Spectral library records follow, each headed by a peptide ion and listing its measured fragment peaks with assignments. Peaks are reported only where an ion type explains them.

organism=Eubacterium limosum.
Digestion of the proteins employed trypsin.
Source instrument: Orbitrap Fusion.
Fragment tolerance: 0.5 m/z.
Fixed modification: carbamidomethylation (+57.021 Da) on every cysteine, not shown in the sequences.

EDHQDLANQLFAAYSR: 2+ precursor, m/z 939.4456
425.12;13 = y3
567.25;10 = y5
714.49;15 = y6
738.35;10 = b6
817.37;25 = y14++
930.65;100 = p-H2O++
1069.45;19 = y9
1140.71;10 = y10
1253.52;15 = y11
1254.68;13 = y11 13C
1368.70;15 = y12
1382.56;11 = b12
1436.61;11 = b13-NH3
1616.79;14 = b14 or y14-NH3
Probability: 99%